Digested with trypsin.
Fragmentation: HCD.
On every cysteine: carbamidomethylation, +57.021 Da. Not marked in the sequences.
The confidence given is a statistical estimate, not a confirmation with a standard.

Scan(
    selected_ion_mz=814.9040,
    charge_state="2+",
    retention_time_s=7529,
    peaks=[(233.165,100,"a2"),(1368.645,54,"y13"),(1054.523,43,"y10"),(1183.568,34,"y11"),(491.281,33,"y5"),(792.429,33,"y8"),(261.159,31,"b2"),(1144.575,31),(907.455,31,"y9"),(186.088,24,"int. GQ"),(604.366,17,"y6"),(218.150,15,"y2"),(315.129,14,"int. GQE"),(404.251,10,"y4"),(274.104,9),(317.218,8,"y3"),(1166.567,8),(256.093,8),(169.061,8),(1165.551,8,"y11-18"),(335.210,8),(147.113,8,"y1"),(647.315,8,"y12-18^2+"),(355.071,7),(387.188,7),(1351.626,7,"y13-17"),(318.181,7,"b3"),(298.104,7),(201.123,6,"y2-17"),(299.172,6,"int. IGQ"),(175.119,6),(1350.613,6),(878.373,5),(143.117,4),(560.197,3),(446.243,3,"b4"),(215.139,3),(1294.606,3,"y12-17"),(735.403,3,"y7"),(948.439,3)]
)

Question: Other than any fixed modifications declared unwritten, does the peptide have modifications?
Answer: No reportable modification.

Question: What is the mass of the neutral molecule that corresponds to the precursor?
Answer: 1627.793 Da. Working: subtract the proton mass 1.00728 from the m/z, then multiply by 2.

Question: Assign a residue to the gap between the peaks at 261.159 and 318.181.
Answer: Delta = 57.022; match: glycine (G) (residue mass 57.021).

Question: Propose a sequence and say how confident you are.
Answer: FIGQEFDGMISSVAK (confidence 99%)

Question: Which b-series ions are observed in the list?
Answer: b2, b3 and b4.